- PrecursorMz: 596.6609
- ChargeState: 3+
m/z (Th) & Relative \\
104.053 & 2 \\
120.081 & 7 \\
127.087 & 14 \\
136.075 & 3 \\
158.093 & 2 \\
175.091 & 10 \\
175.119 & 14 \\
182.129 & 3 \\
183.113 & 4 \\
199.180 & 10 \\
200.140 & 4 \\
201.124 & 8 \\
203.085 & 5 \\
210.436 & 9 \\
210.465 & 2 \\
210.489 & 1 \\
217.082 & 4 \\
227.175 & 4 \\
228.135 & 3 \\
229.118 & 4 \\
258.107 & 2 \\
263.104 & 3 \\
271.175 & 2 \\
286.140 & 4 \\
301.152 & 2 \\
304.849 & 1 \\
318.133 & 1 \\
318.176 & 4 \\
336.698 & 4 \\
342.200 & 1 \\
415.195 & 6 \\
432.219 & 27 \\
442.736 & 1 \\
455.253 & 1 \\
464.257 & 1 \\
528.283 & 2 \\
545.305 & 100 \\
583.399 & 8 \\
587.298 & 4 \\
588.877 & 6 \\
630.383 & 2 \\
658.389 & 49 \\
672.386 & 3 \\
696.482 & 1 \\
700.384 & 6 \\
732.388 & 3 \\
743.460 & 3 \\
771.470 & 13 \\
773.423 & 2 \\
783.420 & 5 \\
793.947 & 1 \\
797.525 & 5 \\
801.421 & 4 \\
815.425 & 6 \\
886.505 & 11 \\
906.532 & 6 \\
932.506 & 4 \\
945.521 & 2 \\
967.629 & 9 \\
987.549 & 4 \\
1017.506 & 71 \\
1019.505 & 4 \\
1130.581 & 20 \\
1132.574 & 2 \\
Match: AMLRDLTTDLIINE(me)R
P(correct): 0.90
Modifications: methylation on E14
Formula: C76H134N22O25S
Calculated mass: 1786.9611 Da
Mass error: -0.1 ppm
Backbone bonds with an ion: 11 of 14
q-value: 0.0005
Species: Bacillus subtilis
Order not fixed by the main ion series: A1-M2, L3-D5
Ion assignments: 104.053 -> immonium M | 158.093 -> y1-NH3 | 175.091 -> a2 | 175.119 -> y1 | 199.180 -> internal LI-CO | 200.140 -> internal IN-CO | 201.124 -> internal DL-CO | 203.085 -> b2 | 217.082 -> internal TD | 227.175 -> internal LI | 228.135 -> internal IN | 229.118 -> internal DL | 258.107 -> internal NE(me) | 301.152 -> y2-NH3 | 318.133 -> internal TTD | 318.176 -> y2 | 342.200 -> internal DLI | 415.195 -> y3-NH3 | 432.219 -> y3 | 442.736 -> b8-H2O++ | 528.283 -> y4-NH3 | 545.305 -> y4 | 587.298 -> b5 | 658.389 -> y5 | 672.386 -> a6 | 700.384 -> b6 | 771.470 -> y6 | 783.420 -> b7-H2O | 801.421 -> b7 | 886.505 -> y7 | 987.549 -> y8 | 1017.506 -> b9 | 1130.581 -> b10

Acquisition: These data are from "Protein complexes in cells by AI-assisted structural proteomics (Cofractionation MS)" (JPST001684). Biological source: Bacillus subtilis subsp. subtilis str. 168. Conditions of this sample: strain: 168. Proteins were cut into peptides with trypsin. Note that the instrument was Q Exactive.